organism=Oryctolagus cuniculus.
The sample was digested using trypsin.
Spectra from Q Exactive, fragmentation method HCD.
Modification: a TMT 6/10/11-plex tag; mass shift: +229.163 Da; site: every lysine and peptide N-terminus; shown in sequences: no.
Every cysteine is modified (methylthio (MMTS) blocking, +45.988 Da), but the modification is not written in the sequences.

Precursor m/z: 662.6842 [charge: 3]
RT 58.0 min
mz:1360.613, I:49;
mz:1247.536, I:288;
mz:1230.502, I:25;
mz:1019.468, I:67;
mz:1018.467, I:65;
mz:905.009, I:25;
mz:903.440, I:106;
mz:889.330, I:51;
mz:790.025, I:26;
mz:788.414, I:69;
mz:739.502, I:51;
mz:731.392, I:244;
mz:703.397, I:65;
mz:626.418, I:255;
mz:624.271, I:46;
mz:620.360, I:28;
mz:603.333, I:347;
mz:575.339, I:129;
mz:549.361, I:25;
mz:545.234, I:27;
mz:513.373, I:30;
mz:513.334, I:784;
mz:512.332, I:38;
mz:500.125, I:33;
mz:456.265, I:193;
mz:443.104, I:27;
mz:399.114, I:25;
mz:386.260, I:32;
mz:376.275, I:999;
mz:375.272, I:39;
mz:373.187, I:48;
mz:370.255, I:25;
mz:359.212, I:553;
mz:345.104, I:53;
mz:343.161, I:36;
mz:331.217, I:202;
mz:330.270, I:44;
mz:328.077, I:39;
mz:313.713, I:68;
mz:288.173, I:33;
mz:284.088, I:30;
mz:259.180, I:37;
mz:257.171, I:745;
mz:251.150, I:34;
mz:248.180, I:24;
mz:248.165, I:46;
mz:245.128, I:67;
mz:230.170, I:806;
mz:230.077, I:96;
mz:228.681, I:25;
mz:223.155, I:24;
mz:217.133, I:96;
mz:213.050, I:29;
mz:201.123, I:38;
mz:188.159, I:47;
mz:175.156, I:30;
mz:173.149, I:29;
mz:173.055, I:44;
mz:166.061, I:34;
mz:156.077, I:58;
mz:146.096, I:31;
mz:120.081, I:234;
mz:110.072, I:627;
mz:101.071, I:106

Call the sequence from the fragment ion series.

The neutral mass calculated from the precursor m/z 662.6842 and charge 3+ is 1985.031 Da.

y ions in order from the C-terminus, measured from water plus a proton (19.018):
y1 376.275: +357.257 = K(+229.16)
y2 513.334: +137.059 = H
y3 626.418: +113.084 = L/I
y4 739.502: +113.084 = L/I
MH+ exceeds the last y ion by 1246.54, corresponding to an unresolved gap

b fragments, read from the N-terminus, starting with one proton (1.007):
b1 359.212: +358.205 = E with the terminal +229.16
b2 456.265: +97.053 = P
b3 603.333: +147.068 = F
b4 731.392: +128.059 = Q
b5 788.414: +57.022 = G
b6 903.440: +115.026 = D
b7 1018.467: +115.027 = D
b9 1247.536: +229.069 = tentatively D + N, order unknown
b10 1360.613: +113.077 = L/I
Final b -> MH+ less water: 607.41 = an unresolved gap

Combined: EPFQGDD<gap 229.069>LLHK. These steps give only the mass of each gap. Leu and Ile weigh the same, so both are written L.

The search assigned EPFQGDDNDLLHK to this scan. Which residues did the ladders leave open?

The gap of 229.069 is ND, calculated 229.070.
Whole peptide: calculated 1985.026 Da, measured 1985.031.

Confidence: confident
Interpreted peaks:
immonium Q 101.071
immonium H 110.072
immonium F 120.081
int(GD) 173.055
int(PF-CO) 217.133
int(LH-CO) 223.155
int(DN) 230.077
tag ion 230.170
int(PF) 245.128
int(LH) 251.150
y2++ 257.171
y3++ 313.713
a1+ 331.217
int(NDL) 343.161
int(DDN) 345.104
b1+ 359.212
y4++ 370.255
int(PFQ) 373.187
y1+ 376.275
b2+ 456.265
y2+ 513.334
int(PFQGD) 545.234
a3+ 575.339
b3+ 603.333
y3+ 626.418
a4+ 703.397
b4+ 731.392
y4+ 739.502
b5+ 788.414
b6+ 903.440
b7+ 1018.467
b7+ isotope 1019.468
b9-NH3+ 1230.502
b9+ 1247.536
b10+ 1360.613